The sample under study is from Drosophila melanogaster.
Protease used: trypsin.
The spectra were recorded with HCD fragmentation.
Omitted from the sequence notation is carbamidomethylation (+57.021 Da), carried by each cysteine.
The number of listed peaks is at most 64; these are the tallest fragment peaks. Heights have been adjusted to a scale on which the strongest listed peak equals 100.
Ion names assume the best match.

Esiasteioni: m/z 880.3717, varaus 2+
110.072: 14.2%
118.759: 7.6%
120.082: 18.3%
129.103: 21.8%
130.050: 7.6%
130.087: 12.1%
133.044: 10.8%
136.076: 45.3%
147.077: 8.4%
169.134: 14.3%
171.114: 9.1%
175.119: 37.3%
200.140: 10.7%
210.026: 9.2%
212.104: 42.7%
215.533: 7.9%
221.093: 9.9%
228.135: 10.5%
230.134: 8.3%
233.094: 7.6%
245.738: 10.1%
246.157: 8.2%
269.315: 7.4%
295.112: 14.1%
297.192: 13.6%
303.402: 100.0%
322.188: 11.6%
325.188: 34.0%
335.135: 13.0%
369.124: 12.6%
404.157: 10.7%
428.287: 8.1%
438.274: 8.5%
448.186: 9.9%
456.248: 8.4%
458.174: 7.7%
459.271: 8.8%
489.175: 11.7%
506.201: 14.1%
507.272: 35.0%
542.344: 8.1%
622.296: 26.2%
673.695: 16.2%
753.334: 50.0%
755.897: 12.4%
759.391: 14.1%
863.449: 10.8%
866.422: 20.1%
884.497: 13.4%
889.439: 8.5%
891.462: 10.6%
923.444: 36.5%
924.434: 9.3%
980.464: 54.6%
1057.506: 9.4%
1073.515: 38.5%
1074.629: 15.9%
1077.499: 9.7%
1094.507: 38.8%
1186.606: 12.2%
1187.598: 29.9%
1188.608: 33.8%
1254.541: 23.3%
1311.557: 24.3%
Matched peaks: 120.082 imm. F; 133.044 imm. C(cam); 136.076 imm. Y; 171.114 int. GL; 175.119 y(1); 221.093 b(2); 228.135 int. GGL; 322.188 y(2); 335.135 b(3); 448.186 int. DNAF; 489.175 b(5)-NH3; 506.201 b(5); 507.272 y(4); 622.296 y(5); 753.334 y(6); 866.422 y(7); 923.444 y(8); 980.464 y(9); 1094.507 y(10); 1254.541 y(11); 1311.557 y(12)
Peptide matches:
* YGNNGCNGGLMDNAFR: 0.99
PTMs: only the fixed ones
Formula: C71H106N24O25S2
Error: +4.9 ppm
Intensity explained: 43%
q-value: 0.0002
Observed mass: 1758.729 Da
Residues the ladder does not order: Y1-G2, N13-A14